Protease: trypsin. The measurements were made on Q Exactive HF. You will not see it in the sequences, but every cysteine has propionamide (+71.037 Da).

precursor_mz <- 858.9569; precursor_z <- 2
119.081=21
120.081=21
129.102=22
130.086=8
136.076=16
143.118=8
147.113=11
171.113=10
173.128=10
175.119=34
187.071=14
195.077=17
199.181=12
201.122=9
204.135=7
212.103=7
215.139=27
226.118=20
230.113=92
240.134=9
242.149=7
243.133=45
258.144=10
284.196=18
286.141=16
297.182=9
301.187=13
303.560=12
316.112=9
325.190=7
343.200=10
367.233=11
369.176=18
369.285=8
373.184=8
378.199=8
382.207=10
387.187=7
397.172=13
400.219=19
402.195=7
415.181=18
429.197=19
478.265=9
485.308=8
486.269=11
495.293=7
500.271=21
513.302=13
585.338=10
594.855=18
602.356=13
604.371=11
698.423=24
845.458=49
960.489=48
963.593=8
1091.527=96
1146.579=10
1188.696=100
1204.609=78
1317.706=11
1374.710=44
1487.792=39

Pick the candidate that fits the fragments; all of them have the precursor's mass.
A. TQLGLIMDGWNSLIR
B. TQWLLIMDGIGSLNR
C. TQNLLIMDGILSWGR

TQLGLIMDGWNSLIR (A). Count of matched b and y ions: 13 for A, 3 for B and 3 for C.

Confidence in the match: 99%
Marked peaks:
  143.118 internal LG-CO
  171.113 internal LG
  173.128 internal SL-CO
  175.119 y1
  201.122 internal SL
  212.103 b2-H2O
  230.113 b2
  242.149 internal QL
  284.196 internal LGL
  325.190 b3-H2O
  343.200 b3
  382.207 b4-H2O
  400.219 b4
  485.308 a5
  495.293 b5-H2O
  513.302 b5
  585.338 y5-NH3
  602.356 y5
  845.458 y7
  960.489 y8
  1091.527 y9
  1204.609 y10
  1317.706 y11
  1374.710 y12
  1487.792 y13